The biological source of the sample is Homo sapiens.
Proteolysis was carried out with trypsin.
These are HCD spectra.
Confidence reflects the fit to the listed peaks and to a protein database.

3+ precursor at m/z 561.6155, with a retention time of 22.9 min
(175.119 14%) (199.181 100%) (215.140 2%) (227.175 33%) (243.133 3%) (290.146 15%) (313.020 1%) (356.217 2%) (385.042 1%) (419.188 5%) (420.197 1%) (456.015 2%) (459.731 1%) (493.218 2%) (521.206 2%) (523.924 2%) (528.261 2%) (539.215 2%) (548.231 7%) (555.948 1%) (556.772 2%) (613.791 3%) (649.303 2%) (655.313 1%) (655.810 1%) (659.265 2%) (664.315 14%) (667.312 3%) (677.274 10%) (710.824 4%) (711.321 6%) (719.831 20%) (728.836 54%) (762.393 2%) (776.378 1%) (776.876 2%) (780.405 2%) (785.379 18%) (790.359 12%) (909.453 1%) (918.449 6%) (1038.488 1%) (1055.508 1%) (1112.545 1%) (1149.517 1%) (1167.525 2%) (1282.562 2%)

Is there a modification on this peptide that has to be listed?
No reportable modification.

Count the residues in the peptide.
Its length is 14 residues.

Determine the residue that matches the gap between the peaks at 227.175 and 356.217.
Difference 129.042, in line with glutamate (E) (residue mass 129.043).

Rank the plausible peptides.
IIETNGHKIEEEDR (0.99)

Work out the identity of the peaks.
175.12 y1; 199.18 a2; 215.14 int IE-CO; 227.18 b2; 243.13 int IE; 290.15 y2; 356.22 b3; 419.19 y3; 459.73 y7++; 523.92 y13+++; 528.26 y8++; 548.23 y4; 556.77 y9++; 613.79 y10++; 655.31 y11-H2O++; 655.81 y11-H2O++ isotope; 659.27 y5-H2O; 664.32 y11++; 677.27 y5; 719.83 y12-H2O++; 728.84 y12++; 776.38 y13-H2O++; 776.88 y13-H2O++ isotope; 785.38 y13++; 790.36 y6; 918.45 y7; 1038.49 y8-NH3; 1055.51 y8